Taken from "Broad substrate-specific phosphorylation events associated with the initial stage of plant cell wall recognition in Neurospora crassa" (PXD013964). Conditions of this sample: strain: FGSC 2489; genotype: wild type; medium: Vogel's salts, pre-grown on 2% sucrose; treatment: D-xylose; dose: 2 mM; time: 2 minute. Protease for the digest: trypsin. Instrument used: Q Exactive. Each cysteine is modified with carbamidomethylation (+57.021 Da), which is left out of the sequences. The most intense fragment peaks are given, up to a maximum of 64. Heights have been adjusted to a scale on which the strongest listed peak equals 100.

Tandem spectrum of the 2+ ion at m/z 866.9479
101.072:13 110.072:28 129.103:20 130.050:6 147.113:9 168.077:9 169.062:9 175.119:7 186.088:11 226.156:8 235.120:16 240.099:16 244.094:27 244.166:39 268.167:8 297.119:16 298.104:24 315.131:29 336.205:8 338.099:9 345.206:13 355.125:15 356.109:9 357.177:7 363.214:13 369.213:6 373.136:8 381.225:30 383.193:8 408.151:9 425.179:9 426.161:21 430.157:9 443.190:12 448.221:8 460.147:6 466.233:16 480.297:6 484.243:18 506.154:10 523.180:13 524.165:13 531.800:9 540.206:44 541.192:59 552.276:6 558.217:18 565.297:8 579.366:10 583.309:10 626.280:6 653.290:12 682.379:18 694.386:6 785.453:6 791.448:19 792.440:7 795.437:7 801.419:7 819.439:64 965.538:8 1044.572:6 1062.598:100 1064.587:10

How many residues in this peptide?
The peptide is 16 residues long.

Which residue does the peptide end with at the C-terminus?
Lysine, K.

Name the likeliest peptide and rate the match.
QGEQDIPGLTDVVHPK
How sure: 99%

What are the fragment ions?
147.113 [y1] | 244.166 [y2] | 381.225 [y3] | 480.297 [y4] | 579.366 [y5] | 694.386 [y6] | 795.437 [y7] | 965.538 [y9] | 1062.598 [y10] | 531.800 [y10^2+] | 186.088 [b2] | 315.131 [b3] | 443.190 [b4] | 558.217 [b5] | 129.103 [y1-H2O] | 226.156 [y2-H2O] | 363.214 [y3-H2O] | 168.077 [b2-H2O] | 169.062 [b2-NH3] | 297.119 [b3-H2O] | 298.104 [b3-NH3] | 425.179 [b4-H2O] | 426.161 [b4-NH3] | 540.206 [b5-H2O] | 541.192 [b5-NH3] | 653.290 [b6-H2O] | 101.072 [a1] | 235.120 [int HP] | 244.094 [int QD] | 268.167 [int IPG] | 336.205 [int VVH] | 355.125 [int EQD-H2O] | 357.177 [int QDI] | 369.213 [int PGLT] | 373.136 [int EQD] | 383.193 [int DIPG] | 430.157 [int GEQD] | 484.243 [int PGLTD] | 583.309 [int PGLTDV] | 110.072 [Imm-H]